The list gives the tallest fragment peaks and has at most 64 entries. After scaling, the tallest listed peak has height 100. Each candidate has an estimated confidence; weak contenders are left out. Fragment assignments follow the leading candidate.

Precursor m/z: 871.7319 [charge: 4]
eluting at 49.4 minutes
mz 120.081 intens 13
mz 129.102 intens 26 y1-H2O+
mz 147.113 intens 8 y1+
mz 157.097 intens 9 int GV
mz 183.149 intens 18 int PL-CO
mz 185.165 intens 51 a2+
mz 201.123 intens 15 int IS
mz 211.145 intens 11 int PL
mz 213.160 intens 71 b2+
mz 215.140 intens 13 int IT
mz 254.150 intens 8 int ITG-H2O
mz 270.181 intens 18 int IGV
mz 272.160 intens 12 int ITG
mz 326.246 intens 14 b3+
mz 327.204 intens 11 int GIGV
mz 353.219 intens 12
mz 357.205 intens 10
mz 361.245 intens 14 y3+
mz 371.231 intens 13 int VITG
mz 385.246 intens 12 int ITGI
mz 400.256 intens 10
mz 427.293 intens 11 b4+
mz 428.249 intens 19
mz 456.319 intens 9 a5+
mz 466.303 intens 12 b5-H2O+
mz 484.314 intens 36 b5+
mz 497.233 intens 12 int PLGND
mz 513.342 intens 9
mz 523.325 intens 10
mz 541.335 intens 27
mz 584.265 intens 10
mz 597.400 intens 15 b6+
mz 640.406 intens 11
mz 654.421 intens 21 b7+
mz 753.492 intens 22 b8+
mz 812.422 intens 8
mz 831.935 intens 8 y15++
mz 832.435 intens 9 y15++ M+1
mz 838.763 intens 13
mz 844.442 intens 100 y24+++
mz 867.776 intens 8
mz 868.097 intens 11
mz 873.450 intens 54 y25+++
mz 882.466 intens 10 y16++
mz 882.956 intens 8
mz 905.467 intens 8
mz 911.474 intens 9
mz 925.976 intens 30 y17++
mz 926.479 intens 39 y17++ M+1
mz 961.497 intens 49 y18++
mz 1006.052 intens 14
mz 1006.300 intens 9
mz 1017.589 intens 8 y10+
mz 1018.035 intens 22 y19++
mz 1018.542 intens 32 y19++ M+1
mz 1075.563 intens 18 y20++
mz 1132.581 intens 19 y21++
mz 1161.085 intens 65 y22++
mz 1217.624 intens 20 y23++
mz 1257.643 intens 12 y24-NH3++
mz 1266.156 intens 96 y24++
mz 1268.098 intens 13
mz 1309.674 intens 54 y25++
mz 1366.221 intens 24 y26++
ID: IVITGIGVISPLGNDLASTWEAMKAGRSGIDTIK
ID confidence: 0.99
Formula: C154H259N41O48S
Monoisotopic mass: 3482.8807 Da
Mass error: +5.1 ppm
Share of listed intensity explained: 83%
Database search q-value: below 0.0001
Measured neutral mass: 3482.898 Da

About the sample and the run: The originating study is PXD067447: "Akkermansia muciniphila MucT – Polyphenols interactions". Sampled organism(s): Akkermansia muciniphila ATCC BAA-835. Experimental condition: strain: MucT (ATCC BAA-835); material: cells; medium: basal medium; treatment: vehicle control; time: 21 h. Digestion was done with trypsin. MS2 spectra: HCD, acquired on Orbitrap Exploris 480.